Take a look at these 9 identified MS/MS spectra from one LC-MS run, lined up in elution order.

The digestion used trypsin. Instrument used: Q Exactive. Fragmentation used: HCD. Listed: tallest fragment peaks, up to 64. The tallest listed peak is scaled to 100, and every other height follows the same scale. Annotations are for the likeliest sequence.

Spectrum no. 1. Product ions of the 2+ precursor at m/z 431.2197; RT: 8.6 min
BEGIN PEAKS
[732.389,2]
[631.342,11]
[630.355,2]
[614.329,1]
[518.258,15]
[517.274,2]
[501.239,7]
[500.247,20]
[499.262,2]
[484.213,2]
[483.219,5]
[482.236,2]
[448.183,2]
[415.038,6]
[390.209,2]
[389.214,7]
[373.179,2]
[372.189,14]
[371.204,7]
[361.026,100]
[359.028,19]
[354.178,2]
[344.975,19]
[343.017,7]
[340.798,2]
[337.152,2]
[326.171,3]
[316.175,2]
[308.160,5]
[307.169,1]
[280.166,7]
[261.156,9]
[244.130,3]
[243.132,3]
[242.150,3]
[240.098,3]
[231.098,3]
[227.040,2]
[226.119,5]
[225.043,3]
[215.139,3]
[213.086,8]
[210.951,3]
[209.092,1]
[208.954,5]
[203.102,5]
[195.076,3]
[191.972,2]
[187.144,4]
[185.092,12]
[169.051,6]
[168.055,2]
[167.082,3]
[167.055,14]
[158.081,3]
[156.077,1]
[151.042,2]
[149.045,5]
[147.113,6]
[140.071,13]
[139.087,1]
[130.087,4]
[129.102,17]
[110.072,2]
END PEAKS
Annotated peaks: 129.10 (y_1-H2O); 130.09 (y_1-NH3); 147.11 (y_1); 203.10 (a_2); 213.09 (b_2-H2O); 231.10 (b_2); 244.13 (y_2-NH3); 261.16 (y_2); 316.18 (y_5^2+); 326.17 (b_3-H2O); 371.20 (y_3-H2O); 372.19 (y_3-NH3); 389.21 (y_3); 500.25 (y_4-H2O); 518.26 (y_4); 631.34 (y_5); 732.39 (y_6)
Best candidate: ETLQ(deam)QNK (secure, 98%)
Formula: C35H60N10O15; Order not shown by the fragments: none

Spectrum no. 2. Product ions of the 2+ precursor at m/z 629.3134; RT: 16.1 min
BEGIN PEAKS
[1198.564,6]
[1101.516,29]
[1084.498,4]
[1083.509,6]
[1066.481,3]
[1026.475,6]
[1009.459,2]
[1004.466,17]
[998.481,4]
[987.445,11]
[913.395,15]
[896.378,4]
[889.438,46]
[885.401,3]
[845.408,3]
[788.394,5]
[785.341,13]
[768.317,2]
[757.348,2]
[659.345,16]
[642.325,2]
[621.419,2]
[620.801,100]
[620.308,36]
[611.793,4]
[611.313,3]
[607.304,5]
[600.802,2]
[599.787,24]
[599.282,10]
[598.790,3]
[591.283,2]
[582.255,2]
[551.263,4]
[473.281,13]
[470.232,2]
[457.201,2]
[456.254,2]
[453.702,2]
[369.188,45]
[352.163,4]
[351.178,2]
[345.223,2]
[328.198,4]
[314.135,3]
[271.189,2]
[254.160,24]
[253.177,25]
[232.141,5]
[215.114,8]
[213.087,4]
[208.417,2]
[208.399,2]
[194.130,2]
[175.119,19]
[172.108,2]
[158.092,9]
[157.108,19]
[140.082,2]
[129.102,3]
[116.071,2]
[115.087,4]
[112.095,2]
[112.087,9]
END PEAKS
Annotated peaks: 112.09 (R-NH3 immonium); 157.11 (y_1-H2O); 158.09 (y_1-NH3); 175.12 (y_1); 213.09 (int PD); 215.11 (y_2-NH3); 232.14 (y_2); 254.16 (b_2); 314.14 (int PDT); 328.20 (y_3-NH3); 345.22 (y_3); 351.18 (b_3-H2O); 352.16 (b_3-NH3); 369.19 (b_3); 456.25 (y_4-NH3); 457.20 (b_8^2+); 470.23 (b_4); 473.28 (y_4); 551.26 (y_10^2+); 582.26 (b_5-NH3); 599.28 (b_5); 620.31 (prec-H2O^2+); 620.80 (prec-NH3^2+); 642.33 (y_6-NH3); 659.35 (y_6); 757.35 (a_7); 768.32 (b_7-NH3); 785.34 (b_7); 788.39 (y_7); 885.40 (a_8); 889.44 (y_8); 896.38 (b_8-NH3); 913.40 (b_8); 987.45 (y_9-NH3); 1004.47 (y_9); 1009.46 (b_9-NH3); 1026.48 (b_9); 1066.48 (b_10-NH3); 1083.51 (b_10); 1084.50 (y_10-NH3); 1101.52 (y_10)
Best candidate: RPDTEGEQLGR (secure, 99%)
Formula: C50H84N18O20; Order not shown by the fragments: G6-E7

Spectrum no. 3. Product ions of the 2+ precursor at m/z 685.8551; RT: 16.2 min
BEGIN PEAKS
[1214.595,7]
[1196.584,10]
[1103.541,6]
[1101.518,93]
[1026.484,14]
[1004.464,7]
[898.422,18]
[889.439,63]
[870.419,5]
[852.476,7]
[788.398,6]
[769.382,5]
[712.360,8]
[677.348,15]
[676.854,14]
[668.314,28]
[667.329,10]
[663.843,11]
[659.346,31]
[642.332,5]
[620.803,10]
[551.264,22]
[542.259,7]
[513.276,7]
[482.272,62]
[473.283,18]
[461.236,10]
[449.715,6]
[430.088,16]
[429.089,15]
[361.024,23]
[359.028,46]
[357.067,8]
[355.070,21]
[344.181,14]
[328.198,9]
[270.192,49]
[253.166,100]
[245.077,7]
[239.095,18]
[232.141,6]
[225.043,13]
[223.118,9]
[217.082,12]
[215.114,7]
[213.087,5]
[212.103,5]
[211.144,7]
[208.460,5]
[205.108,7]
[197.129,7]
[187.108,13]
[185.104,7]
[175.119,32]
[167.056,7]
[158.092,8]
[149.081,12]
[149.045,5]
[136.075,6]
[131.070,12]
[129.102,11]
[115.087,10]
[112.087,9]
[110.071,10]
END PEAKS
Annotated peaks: 112.09 (R-NH3 immonium); 158.09 (y_1-NH3); 175.12 (y_1); 213.09 (int PD); 215.11 (y_2-NH3); 217.08 (int DT); 232.14 (y_2); 253.17 (b_2-NH3); 270.19 (b_2); 328.20 (y_3-NH3); 449.72 (b_8^2+); 473.28 (y_4); 482.27 (b_4); 542.26 (y_10-H2O^2+); 551.26 (y_10^2+); 620.80 (y_11-NH3^2+); 659.35 (y_6); 676.85 (prec-H2O^2+); 677.35 (prec-NH3^2+); 712.36 (b_6); 769.38 (b_7); 788.40 (y_7); 889.44 (y_8); 898.42 (b_8); 1004.46 (y_9); 1026.48 (b_9); 1101.52 (y_10); 1196.58 (b_11)
Best candidate: IRPDTEGEQLGR (secure, 99%)
Formula: C56H95N19O21; Order not shown by the fragments: I1-R2

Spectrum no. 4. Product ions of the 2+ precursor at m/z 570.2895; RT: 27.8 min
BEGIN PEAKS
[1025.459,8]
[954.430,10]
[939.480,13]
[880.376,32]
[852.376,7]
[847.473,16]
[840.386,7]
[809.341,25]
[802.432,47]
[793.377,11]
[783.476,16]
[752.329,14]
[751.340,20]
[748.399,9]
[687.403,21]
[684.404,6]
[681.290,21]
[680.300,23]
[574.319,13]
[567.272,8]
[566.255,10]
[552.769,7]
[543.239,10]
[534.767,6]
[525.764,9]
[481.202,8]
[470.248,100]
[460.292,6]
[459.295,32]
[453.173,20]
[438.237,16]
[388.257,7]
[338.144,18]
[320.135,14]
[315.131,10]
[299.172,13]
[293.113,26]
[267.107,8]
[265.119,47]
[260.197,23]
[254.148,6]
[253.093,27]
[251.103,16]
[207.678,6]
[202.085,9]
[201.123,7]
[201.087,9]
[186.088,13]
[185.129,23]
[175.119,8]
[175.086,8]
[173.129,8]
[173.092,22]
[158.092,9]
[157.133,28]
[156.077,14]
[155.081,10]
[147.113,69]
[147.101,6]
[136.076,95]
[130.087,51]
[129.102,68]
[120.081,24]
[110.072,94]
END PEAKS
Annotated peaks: 110.07 (H immonium); 129.10 (y_1-H2O); 130.09 (y_1-NH3); 147.11 (y_1); 157.13 (int AI-CO); 173.09 (a_2); 185.13 (int AI); 201.09 (b_2); 253.09 (int HD); 260.20 (y_2); 267.11 (int EH); 315.13 (int DAGA); 320.14 (b_3-H2O); 338.14 (b_3); 388.26 (y_4); 453.17 (b_4); 459.30 (y_5); 470.25 (y_9^2+); 481.20 (int HDLD); 525.76 (y_10-H2O^2+); 534.77 (y_10^2+); 566.26 (b_5); 574.32 (y_6); 681.29 (b_6); 687.40 (y_7); 752.33 (b_7); 802.43 (y_8); 809.34 (b_8); 880.38 (b_9); 939.48 (y_9)
Best candidate: AEHDLDAGAIK (secure, 99%)
Formula: C48H78N14O18; Order not shown by the fragments: none

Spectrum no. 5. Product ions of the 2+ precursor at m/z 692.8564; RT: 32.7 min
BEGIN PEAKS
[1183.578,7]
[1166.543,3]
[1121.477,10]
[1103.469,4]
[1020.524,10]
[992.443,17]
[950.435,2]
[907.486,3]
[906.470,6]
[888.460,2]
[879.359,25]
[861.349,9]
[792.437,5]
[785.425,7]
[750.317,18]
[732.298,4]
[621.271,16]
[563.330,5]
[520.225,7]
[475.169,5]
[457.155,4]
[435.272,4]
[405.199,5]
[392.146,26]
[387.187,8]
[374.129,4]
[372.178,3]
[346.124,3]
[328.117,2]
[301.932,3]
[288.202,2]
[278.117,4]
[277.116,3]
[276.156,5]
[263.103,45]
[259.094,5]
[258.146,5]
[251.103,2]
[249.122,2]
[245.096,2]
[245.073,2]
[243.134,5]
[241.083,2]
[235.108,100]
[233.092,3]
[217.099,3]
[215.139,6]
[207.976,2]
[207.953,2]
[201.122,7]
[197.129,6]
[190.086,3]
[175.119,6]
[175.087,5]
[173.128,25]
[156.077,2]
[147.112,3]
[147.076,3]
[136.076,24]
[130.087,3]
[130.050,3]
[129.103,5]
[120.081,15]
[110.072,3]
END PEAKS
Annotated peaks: 120.08 (F immonium); 136.08 (Y immonium); 173.13 (a_2); 175.12 (y_1); 201.12 (b_2); 288.20 (y_2); 435.27 (y_3); 563.33 (y_4); 792.44 (y_6); 888.46 (y_7-H2O); 906.47 (y_7); 1020.52 (y_8); 1166.54 (y_9-NH3); 1183.58 (y_9)
Best candidate: SIYNNTQQFIR picked at isotope +1 (probable, 95%)
Formula: C61H94N18O19; Order not shown by the fragments: S1-I2, T6-Q7

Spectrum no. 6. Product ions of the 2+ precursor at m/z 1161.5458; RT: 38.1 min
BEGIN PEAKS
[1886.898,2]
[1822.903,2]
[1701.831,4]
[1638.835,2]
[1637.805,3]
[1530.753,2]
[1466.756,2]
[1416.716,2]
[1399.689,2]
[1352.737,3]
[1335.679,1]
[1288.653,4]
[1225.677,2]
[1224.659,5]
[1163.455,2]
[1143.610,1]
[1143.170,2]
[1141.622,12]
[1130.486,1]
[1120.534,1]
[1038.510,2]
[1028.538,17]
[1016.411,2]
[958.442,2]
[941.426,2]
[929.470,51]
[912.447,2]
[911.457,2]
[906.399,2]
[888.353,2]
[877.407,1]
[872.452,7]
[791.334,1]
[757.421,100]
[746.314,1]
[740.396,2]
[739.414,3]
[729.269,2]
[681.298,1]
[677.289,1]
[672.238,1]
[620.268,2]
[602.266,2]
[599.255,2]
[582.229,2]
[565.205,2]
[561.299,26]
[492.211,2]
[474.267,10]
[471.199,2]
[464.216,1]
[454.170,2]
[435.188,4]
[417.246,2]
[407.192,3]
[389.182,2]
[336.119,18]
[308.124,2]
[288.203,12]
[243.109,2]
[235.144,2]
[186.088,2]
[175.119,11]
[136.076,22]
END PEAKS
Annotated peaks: 136.08 (Y immonium); 175.12 (y_1); 186.09 (int GQ); 243.11 (int NQ); 288.20 (y_2); 308.12 (a_3); 336.12 (b_3); 389.18 (int QM(ox)L); 407.19 (a_4); 417.25 (y_3); 435.19 (b_4); 464.22 (a_5); 474.27 (y_4); 492.21 (b_5); 561.30 (y_5); 620.27 (b_6); 677.29 (b_7); 739.41 (y_7-H2O); 740.40 (y_7-NH3); 757.42 (y_7); 791.33 (b_8); 872.45 (y_8); 888.35 (b_9-NH3); 911.46 (y_9-H2O); 912.45 (y_9-NH3); 929.47 (y_9); 1016.41 (b_10-NH3); 1028.54 (y_10); 1141.62 (y_11); 1224.66 (y_12-CH4SO); 1288.65 (y_12); 1399.69 (y_13-NH3); 1416.72 (y_13); 1466.76 (y_14-CH4SO); 1530.75 (y_14); 1701.83 (y_16); 1822.90 (y_18-CH4SO); 1886.90 (y_18)
Best candidate: GDYVGQGNNQM(ox)LVGDPVSGEIR picked at isotope +1 (secure, 99%)
Formula: C96H153N29O36S; Order not shown by the fragments: G1-Y3, P16-V17

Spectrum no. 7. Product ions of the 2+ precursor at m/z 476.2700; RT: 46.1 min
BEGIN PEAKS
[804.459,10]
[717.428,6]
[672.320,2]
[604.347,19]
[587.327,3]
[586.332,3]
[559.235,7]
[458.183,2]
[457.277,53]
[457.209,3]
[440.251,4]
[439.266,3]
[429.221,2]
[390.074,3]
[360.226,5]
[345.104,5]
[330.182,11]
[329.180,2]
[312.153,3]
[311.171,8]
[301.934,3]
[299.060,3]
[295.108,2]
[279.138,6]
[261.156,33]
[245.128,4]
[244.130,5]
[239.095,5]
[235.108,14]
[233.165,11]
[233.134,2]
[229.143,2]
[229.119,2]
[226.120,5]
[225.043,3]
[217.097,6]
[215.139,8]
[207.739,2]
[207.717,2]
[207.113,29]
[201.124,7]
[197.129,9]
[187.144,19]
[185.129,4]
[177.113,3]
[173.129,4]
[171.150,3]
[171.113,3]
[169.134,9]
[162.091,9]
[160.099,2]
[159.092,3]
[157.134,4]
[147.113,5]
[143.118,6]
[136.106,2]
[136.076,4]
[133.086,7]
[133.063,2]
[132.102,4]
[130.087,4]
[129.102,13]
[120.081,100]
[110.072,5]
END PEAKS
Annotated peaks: 120.08 (F immonium); 129.10 (y_1-H2O); 130.09 (y_1-NH3); 147.11 (y_1); 169.13 (int PV-CO); 173.13 (int SL-CO); 197.13 (int PV); 201.12 (int SL); 207.11 (a_2); 217.10 (b_2-H2O); 229.14 (y_4^2+); 235.11 (b_2); 244.13 (y_2-NH3); 245.13 (int FP); 261.16 (y_2); 311.17 (int PVN); 330.18 (b_3-H2O); 360.23 (y_3); 439.27 (y_4-H2O); 440.25 (y_4-NH3); 457.28 (y_4); 604.35 (y_5); 717.43 (y_6); 804.46 (y_7)
Best candidate: FSLFPVNK (secure, 99%)
Formula: C47H70N10O11; Order not shown by the fragments: none

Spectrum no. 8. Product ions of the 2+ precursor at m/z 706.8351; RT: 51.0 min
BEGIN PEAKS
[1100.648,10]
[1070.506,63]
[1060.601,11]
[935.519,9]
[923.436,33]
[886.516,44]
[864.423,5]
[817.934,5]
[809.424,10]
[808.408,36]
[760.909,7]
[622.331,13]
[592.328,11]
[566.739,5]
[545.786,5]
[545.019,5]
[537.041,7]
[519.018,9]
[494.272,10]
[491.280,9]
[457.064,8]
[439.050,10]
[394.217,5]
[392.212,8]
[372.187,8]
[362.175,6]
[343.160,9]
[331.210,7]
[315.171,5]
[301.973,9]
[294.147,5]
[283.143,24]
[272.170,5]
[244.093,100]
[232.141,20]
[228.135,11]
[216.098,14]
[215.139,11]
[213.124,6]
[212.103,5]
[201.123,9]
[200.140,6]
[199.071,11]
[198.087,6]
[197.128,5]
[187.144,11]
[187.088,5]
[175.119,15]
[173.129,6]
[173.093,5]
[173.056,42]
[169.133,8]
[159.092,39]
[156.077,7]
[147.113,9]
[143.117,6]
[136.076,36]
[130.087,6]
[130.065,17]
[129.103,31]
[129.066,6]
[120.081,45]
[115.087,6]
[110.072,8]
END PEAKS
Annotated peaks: 120.08 (F immonium); 129.07 (int GA); 136.08 (Y immonium); 159.09 (W immonium); 173.06 (b_2); 175.12 (y_1); 216.10 (a_3); 228.14 (int GAV); 232.14 (y_2); 244.09 (b_3); 331.21 (y_3); 343.16 (b_4); 494.27 (y_4); 622.33 (y_5); 808.41 (y_6); 923.44 (y_7); 1070.51 (y_8)
Best candidate: DGAVFDWQYVGR (secure, 99%)
Formula: C65H89N17O19; Order not shown by the fragments: D1-G2

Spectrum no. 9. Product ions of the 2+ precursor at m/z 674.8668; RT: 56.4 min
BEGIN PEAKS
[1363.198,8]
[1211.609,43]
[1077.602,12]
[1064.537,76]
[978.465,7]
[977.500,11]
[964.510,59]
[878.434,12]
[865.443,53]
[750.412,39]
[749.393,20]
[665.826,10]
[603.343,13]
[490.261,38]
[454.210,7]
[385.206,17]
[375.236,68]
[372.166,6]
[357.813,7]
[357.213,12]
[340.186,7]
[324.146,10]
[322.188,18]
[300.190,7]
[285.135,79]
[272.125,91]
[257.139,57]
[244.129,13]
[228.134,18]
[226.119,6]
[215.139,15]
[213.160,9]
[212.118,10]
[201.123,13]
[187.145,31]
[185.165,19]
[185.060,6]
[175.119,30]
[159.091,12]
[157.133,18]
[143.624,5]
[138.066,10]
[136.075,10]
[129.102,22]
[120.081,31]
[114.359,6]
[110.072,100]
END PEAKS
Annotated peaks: 120.08 (F immonium); 175.12 (y_1); 244.13 (a_3); 272.13 (b_3); 357.21 (a_4); 375.24 (y_3); 385.21 (b_4); 490.26 (y_4); 603.34 (y_5); 750.41 (y_6); 865.44 (y_7); 964.51 (y_8); 1077.60 (y_9)
Best candidate: GDVIVDFIN(deam)SLR (probable, 90%)
Formula: C60H97N15O20; Order not shown by the fragments: G1-V3, S10-L11